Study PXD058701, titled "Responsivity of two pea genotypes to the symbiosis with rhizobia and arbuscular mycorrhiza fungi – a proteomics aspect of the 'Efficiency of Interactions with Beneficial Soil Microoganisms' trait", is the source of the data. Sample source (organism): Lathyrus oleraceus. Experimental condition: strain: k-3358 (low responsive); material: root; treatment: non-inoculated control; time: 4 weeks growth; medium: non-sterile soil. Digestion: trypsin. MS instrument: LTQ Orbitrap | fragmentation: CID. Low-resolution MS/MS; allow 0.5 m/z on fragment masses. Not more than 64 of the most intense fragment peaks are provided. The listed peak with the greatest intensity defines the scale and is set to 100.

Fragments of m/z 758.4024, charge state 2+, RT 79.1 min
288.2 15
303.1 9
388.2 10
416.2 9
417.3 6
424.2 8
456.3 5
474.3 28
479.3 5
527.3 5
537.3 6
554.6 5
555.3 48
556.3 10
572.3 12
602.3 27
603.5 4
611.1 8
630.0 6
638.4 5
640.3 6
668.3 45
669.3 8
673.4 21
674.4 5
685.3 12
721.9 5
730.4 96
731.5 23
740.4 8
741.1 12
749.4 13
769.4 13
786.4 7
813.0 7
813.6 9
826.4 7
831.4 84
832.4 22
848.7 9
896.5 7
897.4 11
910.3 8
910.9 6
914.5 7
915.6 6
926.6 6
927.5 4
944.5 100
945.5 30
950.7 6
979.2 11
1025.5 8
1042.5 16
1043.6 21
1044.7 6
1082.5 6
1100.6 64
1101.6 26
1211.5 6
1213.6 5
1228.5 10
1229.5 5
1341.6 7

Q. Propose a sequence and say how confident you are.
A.
1. MGNIGVLTGAQGEIR - near certain

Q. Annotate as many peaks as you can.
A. y2 at 288.2, b3 at 303.1, a4 at 388.2, b4 at 416.2, y3 at 417.3, y4 at 474.3, b6-NH3 at 555.3, b6-NH3 iso1 at 556.3, b6 at 572.3, y5 at 602.3, y5 iso1 at 603.5, b7-NH3 at 668.3, b7-NH3 iso1 at 669.3, y6 at 673.4, y6 iso1 at 674.4, b7 at 685.3, y7 at 730.4, y7 iso1 at 731.5, precursor-H2O++ at 749.4, b8-NH3 at 769.4, b8 at 786.4, b9-NH3 at 826.4, y8 at 831.4, y8 iso1 at 832.4, b10-H2O at 896.5, b10-NH3 at 897.4, b10 at 914.5, y9-H2O at 926.6, y9 at 944.5, y9 iso1 at 945.5, b11 at 1042.5, y10 at 1043.6, y10 iso1 at 1044.7, y11 at 1100.6, y11 iso1 at 1101.6, b13-NH3 at 1211.5, y12 at 1213.6, b13 at 1228.5, b13 iso1 at 1229.5, b14 at 1341.6

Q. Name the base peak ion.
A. Peak at m/z 944.5, assigned y9: the last 9 residues (LTGAQGEIR), charge 1+.